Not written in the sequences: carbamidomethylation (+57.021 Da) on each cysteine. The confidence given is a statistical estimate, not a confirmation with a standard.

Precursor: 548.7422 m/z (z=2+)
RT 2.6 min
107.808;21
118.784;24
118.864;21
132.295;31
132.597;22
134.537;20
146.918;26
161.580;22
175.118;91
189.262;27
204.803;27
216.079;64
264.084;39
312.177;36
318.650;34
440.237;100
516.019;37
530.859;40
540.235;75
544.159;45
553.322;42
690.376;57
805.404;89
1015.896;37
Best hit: CMDHIQHR [almost certain]
Modifications: only the fixed ones
Mass error: -0.3 ppm
Intensity explained: 49%
Ions assigned:
y1	175.118
a2	264.084
y2	312.177
y3	440.237
b4	544.159
y4	553.322
y5	690.376
y6	805.404

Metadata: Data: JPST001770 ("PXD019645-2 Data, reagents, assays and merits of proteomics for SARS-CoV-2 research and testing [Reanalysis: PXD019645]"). Cell line proteomes, deep-scale with peptide fractionation; LC-MS/MS on an Orbitrap Fusion Lumos; reanalysed with MaxQuant. Cleaved with trypsin. The mass spectrometer was Orbitrap Fusion Lumos.